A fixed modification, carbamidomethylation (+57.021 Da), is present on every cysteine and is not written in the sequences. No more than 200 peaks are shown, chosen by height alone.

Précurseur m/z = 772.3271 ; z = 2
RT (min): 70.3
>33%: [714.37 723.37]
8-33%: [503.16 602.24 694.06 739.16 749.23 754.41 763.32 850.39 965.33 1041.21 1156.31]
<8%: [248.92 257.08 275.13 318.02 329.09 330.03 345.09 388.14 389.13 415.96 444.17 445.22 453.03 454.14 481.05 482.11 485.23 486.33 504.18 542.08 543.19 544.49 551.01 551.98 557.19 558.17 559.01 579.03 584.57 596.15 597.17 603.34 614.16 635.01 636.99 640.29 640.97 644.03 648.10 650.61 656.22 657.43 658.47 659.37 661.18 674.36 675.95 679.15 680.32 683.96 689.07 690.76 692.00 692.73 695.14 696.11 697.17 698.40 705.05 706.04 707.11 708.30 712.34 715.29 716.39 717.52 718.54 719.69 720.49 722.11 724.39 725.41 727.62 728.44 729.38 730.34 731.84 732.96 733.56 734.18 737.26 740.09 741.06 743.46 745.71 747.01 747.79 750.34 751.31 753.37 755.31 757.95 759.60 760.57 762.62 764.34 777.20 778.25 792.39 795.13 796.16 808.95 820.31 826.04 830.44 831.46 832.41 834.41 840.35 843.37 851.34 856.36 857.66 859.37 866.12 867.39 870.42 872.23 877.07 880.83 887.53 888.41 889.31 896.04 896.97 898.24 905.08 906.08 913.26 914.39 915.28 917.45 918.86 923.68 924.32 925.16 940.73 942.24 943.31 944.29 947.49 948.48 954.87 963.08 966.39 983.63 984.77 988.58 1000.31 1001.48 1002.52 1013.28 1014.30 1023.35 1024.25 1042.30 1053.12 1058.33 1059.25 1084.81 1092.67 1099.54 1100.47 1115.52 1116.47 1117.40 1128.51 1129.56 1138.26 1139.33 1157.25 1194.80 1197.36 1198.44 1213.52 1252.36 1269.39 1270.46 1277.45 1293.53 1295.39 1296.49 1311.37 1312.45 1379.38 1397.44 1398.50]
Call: [-17.0265]-QHS[+79.9663]YDTFVDLQK
Estimated confidence: 0.98
Calculated mass: 1542.6392 Da
Error: +0.3 ppm
Explained intensity: 53%
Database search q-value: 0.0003
Source protein: Glutamate receptor ionotropic, NMDA 2B (Grin2b, Q01097)
Location: 1301-1312
Protein's organism: Mus musculus
Observed mass: 1542.640 Da
Order not fixed by the main ion series: Q1-H2
Interpreted peaks: 248.92 is b2 | 318.02 is b3-H3PO4 | 388.14 is y3 | 389.13 is y3 M+1 | 481.05 is b4-H3PO4 | 482.11 is b4-H3PO4 M+1 | 503.16 is y4 | 504.18 is y4 M+1 | 579.03 is b4 | 596.15 is b5-H3PO4 | 597.17 is b5-H3PO4 M+1 | 602.24 is y5 | 603.34 is y5 M+1 | 694.06 is b5 | 695.14 is b5 M+1 | 723.37 is parent-H3PO4²⁺ | 749.23 is y6 | 750.34 is y6 M+1 | 763.32 is parent-H2O²⁺ | 795.13 is b6 | 796.16 is b6 M+1 | 850.39 is y7 | 851.34 is y7 M+1 | 924.32 is b7-H2O | 942.24 is b7 | 943.31 is b8-H3PO4 | 944.29 is b8-H3PO4 M+1 | 965.33 is y8 | 966.39 is y8 M+1 | 1041.21 is b8 | 1042.30 is b8 M+1 | 1128.51 is y9 | 1129.56 is y9 M+1 | 1138.26 is b9-H2O | 1139.33 is b9-H2O M+1 | 1156.31 is b9 | 1157.25 is b9 M+1 | 1269.39 is b10 | 1270.46 is b10 M+1 | 1295.39 is y10 | 1296.49 is y10 M+1 | 1397.44 is b11 | 1398.50 is b11 M+1

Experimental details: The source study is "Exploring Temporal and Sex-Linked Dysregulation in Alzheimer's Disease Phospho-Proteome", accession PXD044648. Species: Mus musculus. Sample details: material: hippocampus; time: 9 months of age; extract: TiO2-enriched phosphopeptides. enzyme=trypsin. Spectra were recorded on LTQ Orbitrap Elite using CID fragmentation. Low-resolution MS/MS; allow 0.5 m/z on fragment masses.